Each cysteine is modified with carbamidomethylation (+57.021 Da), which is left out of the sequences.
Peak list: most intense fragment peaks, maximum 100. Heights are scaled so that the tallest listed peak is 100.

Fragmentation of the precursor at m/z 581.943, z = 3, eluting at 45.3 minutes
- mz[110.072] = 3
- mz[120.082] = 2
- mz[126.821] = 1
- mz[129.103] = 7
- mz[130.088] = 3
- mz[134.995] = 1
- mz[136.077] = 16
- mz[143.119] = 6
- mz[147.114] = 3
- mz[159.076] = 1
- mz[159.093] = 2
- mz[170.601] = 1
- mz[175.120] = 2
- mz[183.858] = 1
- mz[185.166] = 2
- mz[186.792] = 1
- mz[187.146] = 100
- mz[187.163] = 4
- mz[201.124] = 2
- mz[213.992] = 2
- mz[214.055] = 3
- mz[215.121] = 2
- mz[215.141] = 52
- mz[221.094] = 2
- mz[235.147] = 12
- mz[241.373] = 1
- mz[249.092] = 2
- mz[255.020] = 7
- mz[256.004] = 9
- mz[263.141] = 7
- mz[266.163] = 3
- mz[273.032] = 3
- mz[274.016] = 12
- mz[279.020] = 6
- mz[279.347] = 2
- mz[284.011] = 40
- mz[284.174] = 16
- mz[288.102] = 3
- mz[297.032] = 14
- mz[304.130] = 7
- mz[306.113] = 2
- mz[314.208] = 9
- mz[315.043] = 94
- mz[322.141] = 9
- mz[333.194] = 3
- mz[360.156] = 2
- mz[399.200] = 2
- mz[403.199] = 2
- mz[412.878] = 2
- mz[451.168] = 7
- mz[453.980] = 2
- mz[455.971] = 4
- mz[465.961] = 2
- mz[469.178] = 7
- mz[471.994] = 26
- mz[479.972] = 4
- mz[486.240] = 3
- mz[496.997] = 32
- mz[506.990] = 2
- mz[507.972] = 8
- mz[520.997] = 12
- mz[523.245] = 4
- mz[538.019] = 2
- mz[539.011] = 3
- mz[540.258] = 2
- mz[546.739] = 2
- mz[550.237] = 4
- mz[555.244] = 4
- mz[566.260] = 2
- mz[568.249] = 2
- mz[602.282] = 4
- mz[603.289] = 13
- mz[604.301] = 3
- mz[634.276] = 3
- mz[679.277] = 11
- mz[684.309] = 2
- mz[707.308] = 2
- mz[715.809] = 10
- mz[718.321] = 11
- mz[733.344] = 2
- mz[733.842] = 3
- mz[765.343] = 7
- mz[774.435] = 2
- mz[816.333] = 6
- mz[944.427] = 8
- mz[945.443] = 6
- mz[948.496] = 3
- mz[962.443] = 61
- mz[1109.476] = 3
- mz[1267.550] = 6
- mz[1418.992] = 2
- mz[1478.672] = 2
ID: TLVYGTM(ox)PFDGFDHK - secure
Mods: oxidation on M7 | Chemical formula: C80H114N18O24S | Explained intensity: 53% | Source protein: NUAK family SNF1-like kinase 1 (NUAK1, O60285) | Organism: Homo sapiens
Marked peaks: a(2) = 187.15 | y(8) = 962.44 | b(2) = 215.14 | imm. Y = 136.08 | y(2) = 284.17 | y(5) = 603.29 | internal VY-CO = 235.15 | y(6) = 718.32 | internal PFDGFD = 679.28 | y(12)²⁺ = 715.81 | b(3) = 314.21 | internal YGT = 322.14 | y(8)-H2O = 944.43 | internal YGTM(ox) = 469.18 | y(13)²⁺ = 765.34 | y(1)-H2O = 129.10 | internal YGT-H2O = 304.13 | internal VY = 263.14 | y(11) = 1267.55 | y(9)-CH4SO²⁺ = 523.25 | y(9)²⁺ = 555.24 | y(11)-CH4SO²⁺ = 602.28 | imm. H = 110.07 | y(2)-H2O = 266.16 | y(11)²⁺ = 634.28 | y(1) = 147.11 | y(1)-NH3 = 130.09 | internal GTM(ox)-H2O = 288.10 | y(9) = 1109.48 | y(13)-CH4SO²⁺ M+1 = 733.84 | y(13)-CH4SO²⁺ = 733.34 | y(3) = 399.20 | imm. F = 120.08 | internal GTM(ox) = 306.11 | internal TM(ox) = 249.09 | internal YG = 221.09 | internal PFD = 360.16 | internal GT = 159.08

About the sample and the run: Source species: Homo sapiens. The spectra were recorded with HCD fragmentation.